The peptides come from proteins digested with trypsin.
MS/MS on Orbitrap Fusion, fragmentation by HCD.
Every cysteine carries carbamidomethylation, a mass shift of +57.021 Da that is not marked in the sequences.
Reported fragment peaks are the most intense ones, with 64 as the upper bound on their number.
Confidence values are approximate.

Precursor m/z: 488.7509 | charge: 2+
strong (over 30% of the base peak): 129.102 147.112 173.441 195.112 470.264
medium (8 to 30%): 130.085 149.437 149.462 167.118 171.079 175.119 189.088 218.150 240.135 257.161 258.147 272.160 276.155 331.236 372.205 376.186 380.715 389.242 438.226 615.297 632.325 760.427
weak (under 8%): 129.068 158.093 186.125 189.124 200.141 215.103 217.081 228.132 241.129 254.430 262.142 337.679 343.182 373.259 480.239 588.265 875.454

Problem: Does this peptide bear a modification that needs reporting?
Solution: Modifications to report: none.

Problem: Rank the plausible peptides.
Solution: TDKQDLEK, very high, 99%

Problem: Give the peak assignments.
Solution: y1-H2O+ at 129.102 | y1-NH3+ at 130.085 | y1+ at 147.112 | a2+ at 189.088 | b2+ at 217.081 | y2-H2O+ at 258.147 | y2+ at 276.155 | y6-NH3++ at 372.205 | y6++ at 380.715 | y3+ at 389.242 | y7++ at 438.226 | prec-NH3++ at 480.239 | b5+ at 588.265 | y5-NH3+ at 615.297 | y5+ at 632.325 | y6+ at 760.427 | y7+ at 875.454